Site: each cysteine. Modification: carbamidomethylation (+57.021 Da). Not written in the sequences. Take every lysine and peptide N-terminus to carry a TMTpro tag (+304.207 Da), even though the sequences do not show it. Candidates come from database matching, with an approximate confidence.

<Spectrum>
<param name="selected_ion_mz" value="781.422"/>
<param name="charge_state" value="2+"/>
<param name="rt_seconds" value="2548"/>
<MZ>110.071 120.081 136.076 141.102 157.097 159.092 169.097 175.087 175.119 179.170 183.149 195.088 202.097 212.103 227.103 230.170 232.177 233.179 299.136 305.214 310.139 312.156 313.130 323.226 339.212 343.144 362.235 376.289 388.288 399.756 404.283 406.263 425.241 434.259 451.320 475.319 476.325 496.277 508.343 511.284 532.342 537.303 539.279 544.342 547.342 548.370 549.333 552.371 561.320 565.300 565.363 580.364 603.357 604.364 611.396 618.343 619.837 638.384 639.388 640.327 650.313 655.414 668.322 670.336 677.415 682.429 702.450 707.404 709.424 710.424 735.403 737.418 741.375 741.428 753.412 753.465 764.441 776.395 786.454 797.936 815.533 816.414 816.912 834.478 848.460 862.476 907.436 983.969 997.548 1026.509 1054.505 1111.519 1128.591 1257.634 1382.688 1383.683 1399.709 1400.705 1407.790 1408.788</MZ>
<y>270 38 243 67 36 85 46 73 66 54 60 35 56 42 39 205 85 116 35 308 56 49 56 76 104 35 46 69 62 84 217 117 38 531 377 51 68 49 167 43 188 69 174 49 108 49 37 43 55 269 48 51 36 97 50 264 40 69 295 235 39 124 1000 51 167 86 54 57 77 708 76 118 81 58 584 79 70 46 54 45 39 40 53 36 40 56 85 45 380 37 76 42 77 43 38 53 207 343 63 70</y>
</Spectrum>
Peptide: EMPNMFGK, 0.98
Modifications: only the fixed ones; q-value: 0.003; Protein match: EH domain-containing protein 4 (Ehd4, Q9EQP2); Location: 320-327; Measured neutral mass: 1560.829 Da; Residues the ladder does not order: P3-N4
Matched peaks:
mz,ion
120.081,immonium F
305.214,whole tag
343.144,internal-MPN
406.263,a1
434.259,b1
451.320,y1
508.343,y2
537.303,a2
565.300,b2
638.384,y3-NH3
655.414,y3
776.395,b4
786.454,y4
907.436,b5
997.548,y6
1026.509,a6
1054.505,b6
1111.519,b7
1128.591,y7

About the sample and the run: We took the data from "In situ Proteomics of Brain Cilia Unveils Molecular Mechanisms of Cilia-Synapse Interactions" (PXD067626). The analysed material came from Mus musculus. Streptavidin bead enrichment of biotinylated proteins, on-bead trypsin digestion, TMTpro labelling, pooling, high-pH reversed-phase fractionation (6 or 12 fractions); nanoLC on Accucore C18 with FAIMS on Orbitrap Exploris 480 or Ascend, HCD MS2. Sample details: extract: streptavidin-enriched biotinylated proteins; fraction: fraction 6. Proteins were digested with trypsin. Frag. method: HCD.